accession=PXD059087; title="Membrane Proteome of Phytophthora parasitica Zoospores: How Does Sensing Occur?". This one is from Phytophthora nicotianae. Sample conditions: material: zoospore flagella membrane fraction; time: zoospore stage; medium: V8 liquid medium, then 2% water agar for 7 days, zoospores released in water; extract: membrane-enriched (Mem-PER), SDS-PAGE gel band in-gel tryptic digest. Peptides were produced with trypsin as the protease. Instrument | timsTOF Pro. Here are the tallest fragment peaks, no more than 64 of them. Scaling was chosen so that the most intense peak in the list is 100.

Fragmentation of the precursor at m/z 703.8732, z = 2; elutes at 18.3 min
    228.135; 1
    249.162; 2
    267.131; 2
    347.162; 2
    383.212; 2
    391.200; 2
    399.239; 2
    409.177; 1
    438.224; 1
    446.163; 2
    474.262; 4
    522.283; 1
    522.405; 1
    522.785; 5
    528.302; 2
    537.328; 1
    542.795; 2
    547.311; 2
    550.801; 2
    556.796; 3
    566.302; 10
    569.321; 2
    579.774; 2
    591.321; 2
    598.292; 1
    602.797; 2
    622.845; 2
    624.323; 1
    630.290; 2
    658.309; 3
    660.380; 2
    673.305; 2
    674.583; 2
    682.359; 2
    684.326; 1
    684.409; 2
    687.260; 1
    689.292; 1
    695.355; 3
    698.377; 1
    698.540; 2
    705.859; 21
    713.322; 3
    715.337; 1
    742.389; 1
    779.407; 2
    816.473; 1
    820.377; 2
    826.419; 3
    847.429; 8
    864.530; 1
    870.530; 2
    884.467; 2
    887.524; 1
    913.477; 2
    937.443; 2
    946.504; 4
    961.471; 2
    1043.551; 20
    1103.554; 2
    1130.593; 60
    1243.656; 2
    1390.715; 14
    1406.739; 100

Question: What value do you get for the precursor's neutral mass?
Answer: First m/z − 1.00728, then × 2: 1405.732 Da.

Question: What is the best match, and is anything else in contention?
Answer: YISPVYHELSAK
Reliability: 99%
Next best: nothing close

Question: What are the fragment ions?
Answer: {"547.311": "y5", "847.429": "y7", "946.504": "y8", "1043.551": "y9", "522.283": "y9^2+", "1130.593": "y10", "1243.656": "y11", "556.796": "y10-18^2+", "249.162": "a2", "695.355": "precursor-17^2+", "1406.739": "precursor"}